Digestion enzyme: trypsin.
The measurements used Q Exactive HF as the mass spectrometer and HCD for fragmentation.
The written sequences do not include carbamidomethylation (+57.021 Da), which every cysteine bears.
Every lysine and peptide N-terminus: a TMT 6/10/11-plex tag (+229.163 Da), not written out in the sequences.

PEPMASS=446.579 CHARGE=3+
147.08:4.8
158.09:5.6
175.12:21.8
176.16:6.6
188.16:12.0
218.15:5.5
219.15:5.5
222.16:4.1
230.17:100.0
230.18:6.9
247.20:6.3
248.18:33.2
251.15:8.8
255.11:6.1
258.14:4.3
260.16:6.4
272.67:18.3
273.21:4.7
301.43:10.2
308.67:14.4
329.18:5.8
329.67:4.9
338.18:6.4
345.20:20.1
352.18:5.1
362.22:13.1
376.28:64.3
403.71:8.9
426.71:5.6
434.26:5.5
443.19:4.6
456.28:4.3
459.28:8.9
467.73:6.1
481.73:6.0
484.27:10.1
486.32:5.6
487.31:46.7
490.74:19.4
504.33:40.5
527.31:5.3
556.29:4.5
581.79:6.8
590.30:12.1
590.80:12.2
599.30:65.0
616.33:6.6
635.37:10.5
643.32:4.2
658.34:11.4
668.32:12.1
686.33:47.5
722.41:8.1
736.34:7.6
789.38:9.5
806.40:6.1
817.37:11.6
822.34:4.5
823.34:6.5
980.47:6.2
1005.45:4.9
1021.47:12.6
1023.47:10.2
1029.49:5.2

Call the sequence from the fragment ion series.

The precursor m/z of 446.579 at charge 3+ translates to a neutral mass of 1336.715 Da.

y series, C-terminal residue first, counted from water plus a proton (19.018):
y1 376.28: +357.26 = K(+229.16)
y2 504.33: +128.05 = Q
y3 635.37: +131.04 = M
y4 722.41: +87.04 = S
Last y ion to whole peptide (MH+): 615.31 = residues not identified by this step

b-ion ladder, read starting at the N-terminus, from a single proton (1.007):
b1 345.20: +344.19 = D with the terminal +229.16
b3 616.33: +271.13 = a gap that may be D + R (this step gives no order)

Putting the steps together: D{271.13}SMQK. This is not a full sequence.

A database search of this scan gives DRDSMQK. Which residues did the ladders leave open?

RD accounts for the 271.13 gap (calc. 271.128).
Calculated mass 1336.717 Da; observed 1336.715 Da.

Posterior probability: 99%
Assignments: intact tag (230.17); b2++ (251.15); b3++ (308.67); b1 (345.20); b4++ (352.18); y1 (376.28); b6++ (481.73); b2-NH3 (484.27); y2-H2O (486.32); y2-NH3 (487.31); y2 (504.33); b3-NH3 (599.30); b3 (616.33); y3 (635.37); b4-NH3 (686.33); y4 (722.41); b5-NH3 (817.37)